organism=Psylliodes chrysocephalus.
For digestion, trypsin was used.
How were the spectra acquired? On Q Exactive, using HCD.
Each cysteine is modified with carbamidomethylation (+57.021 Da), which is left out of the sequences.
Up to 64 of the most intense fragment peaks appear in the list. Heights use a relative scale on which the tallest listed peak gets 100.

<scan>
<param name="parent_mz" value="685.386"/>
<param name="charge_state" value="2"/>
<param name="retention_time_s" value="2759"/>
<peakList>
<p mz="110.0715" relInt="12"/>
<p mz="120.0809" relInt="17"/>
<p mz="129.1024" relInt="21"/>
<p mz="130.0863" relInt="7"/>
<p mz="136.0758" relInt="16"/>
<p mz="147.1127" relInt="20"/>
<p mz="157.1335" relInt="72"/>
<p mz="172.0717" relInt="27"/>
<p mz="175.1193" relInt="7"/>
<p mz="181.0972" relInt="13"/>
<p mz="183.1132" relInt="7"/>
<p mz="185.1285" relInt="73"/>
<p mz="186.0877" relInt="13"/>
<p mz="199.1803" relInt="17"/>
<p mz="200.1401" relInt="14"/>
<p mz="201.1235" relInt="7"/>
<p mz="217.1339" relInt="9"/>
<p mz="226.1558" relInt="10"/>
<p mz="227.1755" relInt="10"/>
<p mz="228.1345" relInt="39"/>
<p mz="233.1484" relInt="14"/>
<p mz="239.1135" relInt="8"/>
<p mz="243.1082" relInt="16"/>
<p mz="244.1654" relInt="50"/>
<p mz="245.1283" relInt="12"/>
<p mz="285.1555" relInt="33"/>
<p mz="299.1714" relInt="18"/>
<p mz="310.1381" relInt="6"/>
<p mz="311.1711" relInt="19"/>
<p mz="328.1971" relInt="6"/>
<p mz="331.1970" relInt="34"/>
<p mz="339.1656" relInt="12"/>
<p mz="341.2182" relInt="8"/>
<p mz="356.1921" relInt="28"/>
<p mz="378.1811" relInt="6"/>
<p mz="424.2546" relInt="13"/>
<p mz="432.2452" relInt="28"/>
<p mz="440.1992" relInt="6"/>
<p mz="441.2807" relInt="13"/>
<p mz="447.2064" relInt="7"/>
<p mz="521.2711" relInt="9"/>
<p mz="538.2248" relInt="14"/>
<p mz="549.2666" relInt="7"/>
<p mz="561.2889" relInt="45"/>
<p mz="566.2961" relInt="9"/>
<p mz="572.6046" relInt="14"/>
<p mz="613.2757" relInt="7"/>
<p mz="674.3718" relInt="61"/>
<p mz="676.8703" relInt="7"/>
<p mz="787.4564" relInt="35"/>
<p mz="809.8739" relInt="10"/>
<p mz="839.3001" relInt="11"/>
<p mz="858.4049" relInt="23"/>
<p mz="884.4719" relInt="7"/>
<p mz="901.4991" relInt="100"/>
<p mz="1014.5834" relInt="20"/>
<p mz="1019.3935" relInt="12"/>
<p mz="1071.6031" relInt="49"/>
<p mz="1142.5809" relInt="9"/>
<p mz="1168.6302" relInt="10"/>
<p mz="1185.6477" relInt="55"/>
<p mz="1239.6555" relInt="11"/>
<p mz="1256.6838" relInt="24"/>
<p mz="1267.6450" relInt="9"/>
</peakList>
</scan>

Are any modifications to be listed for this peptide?
No modification to report.

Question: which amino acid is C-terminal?
The residue is lysine (K).

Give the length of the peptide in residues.
Residue count: 13.

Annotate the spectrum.
y_8 (901.50); b_2 (185.13); a_2 (157.13); y_6 (674.37); y_11 (1185.65); y_2 (244.17); y_10 (1071.60); y_5 (561.29); int. LN (228.13); y_7 (787.46); y_3 (331.20); int. NGL (285.16); y_4 (432.25); b_4 (356.19); int. NG (172.07); y_12 (1256.68); y_1-H2O (129.10); y_9 (1014.58); y_1 (147.11); b_3 (299.17); int. LL-CO (199.18); int. ANG (243.11); int. LN-CO (200.14); int. AN (186.09); b_4-NH3 (339.17); y_12-NH3 (1239.66); y_11-NH3 (1168.63); int. LL (227.18); y_2-H2O (226.16); b_6-NH3 (566.30); int. LNL (341.22); y_8-NH3 (884.47); p-NH3²⁺ (676.87); y_1-NH3 (130.09); a_4 (328.20)

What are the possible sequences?
IANGLNLLETSPK
Confidence: near certain

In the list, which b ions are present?
b2, b3 and b4.